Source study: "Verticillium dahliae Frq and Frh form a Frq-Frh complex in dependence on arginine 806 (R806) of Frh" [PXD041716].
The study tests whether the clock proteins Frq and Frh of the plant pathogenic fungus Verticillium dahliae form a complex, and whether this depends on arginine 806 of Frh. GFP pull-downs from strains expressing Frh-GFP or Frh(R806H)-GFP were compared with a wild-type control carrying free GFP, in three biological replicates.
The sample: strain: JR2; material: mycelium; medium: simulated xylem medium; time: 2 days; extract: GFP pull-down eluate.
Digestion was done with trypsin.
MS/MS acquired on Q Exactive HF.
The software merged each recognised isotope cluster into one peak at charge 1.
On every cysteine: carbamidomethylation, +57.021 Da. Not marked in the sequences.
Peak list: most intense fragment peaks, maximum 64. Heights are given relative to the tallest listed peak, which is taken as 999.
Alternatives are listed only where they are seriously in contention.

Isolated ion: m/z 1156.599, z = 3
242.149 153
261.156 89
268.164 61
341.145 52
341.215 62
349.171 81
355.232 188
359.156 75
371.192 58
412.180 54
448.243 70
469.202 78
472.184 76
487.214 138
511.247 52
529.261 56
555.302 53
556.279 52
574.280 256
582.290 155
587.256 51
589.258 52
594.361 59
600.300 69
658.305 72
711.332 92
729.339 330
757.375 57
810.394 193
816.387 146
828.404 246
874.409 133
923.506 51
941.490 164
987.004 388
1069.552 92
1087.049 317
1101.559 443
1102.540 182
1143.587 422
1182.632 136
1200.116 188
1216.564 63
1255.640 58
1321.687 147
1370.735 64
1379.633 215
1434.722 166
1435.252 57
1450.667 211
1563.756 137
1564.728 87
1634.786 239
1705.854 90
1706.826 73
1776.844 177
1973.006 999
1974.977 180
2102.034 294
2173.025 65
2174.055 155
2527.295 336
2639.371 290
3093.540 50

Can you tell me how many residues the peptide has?
It contains 34 residues.

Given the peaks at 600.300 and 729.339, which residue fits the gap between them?
Between the peaks lies a gap of 129.039, matching glutamate (E), for which the residue mass is 129.043.

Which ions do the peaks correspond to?
int(LQ) = 242.149, int(PVA) = 268.164, b4-H2O = 341.145, int(VLQ) = 341.215, y3 = 349.171, int(LQL) = 355.232, b4 = 359.156, int(AGLE) = 371.192, b5-H2O = 412.180, y4 = 448.243, b6-H2O = 469.202, b6 = 487.214, b7-H2O = 582.290, b7 = 600.300, b8-H2O = 711.332, b8 = 729.339, b9-H2O = 810.394, b9 = 828.404, y8 = 874.409, b10 = 941.490, y19++ = 987.004, b11 = 1069.552, y21++ = 1087.049, y10 = 1101.559, y22++ = 1143.587, b12 = 1182.632, y23++ = 1200.116, y11 = 1216.564, y24-NH3++ = 1255.640, y12 = 1379.633, y13 = 1450.667, y14 = 1563.756, y15 = 1634.786, y16 = 1705.854, y17 = 1776.844, y19 = 1973.006, y20 = 2102.034, y24 = 2527.295

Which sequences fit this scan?
AATDAGLEVLQLIAEPVAAALAYDARPEAEVSDK - 99%

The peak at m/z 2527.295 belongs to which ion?
The peak at m/z 2527.295 is the ion y24, which here means the last 24 residues (QLIAEPVAAALAYDARPEAEVSDK), charge 1+.

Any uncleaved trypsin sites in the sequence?
Missed cleavages: none.

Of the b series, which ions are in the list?
b4, b6, b7, b8, b9, b10, b11 and b12.

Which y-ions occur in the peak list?
y3, y4, y8, y10, y11, y12, y13, y14, y15, y16, y17, y19, y20, y21, y22, y23 and y24.